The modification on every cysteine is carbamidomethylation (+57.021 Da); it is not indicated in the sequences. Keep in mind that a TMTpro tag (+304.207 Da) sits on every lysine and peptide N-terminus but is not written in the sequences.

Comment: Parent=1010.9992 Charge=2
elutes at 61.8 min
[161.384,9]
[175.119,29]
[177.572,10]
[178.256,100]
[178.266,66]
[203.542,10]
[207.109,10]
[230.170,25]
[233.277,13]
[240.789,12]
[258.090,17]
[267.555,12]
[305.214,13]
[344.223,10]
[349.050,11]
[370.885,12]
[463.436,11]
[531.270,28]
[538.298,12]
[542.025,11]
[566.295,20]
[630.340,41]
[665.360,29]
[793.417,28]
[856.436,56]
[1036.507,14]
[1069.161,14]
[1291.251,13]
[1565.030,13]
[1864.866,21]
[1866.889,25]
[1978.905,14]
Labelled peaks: 175.119 -> y1; 305.214 -> whole tag; 531.270 -> y4; 538.298 -> a2; 566.295 -> b2; 630.340 -> y5; 665.360 -> b3; 793.417 -> b4; 856.436 -> y7; 1036.507 -> b6
Interpretation: CTVQGWEPEVPCVR
Confidence: very high, 99%
PTMs: only the fixed ones | Calculated mass: 2019.9831 Da | Backbone bonds with an ion: 8 of 13 | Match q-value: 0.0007 | From protein: Complement factor H-related protein C (Cfhr4, Q0KHD3) | Protein positions: 77-90 | Measured neutral mass: 2019.984 Da

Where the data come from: The specimen is from Mus musculus. Sample details: material: heart. The enzyme used for digestion was trypsin. Note that the data were acquired on Orbitrap Fusion Lumos with HCD fragmentation.